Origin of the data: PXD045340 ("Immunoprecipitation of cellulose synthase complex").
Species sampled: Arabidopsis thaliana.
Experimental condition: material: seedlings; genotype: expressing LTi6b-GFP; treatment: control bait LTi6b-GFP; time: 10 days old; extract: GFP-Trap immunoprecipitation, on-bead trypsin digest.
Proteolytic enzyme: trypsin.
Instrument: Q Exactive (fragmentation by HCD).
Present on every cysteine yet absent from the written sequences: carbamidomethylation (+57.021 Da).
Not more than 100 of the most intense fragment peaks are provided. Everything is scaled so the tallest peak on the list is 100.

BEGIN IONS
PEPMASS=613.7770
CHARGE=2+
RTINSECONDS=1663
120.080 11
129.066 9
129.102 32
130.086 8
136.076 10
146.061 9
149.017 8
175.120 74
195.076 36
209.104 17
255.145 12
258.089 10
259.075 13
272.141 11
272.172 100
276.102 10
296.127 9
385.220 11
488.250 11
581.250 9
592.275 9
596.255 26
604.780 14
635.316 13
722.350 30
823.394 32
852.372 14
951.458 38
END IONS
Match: QM[+15.9949]QTSFSEPR
Conf.: secure, 99%
Chemical formula: C50H79N15O19S | Monoisotopic mass: 1225.5397 Da | Error: -0.2 ppm | Intensity explained: 63% | Bond coverage: 7 of 9
Ion assignments:
y2+: 272.17
y1+: 175.12
y8+: 951.46
y7+: 823.39
y6+: 722.35
precursor-H2O++: 604.78
b2-NH3+: 259.08
y5+: 635.32
y2-NH3+: 255.15
y4+: 488.25
immonium F: 120.08
b2-H2O+: 258.09
b2+: 276.10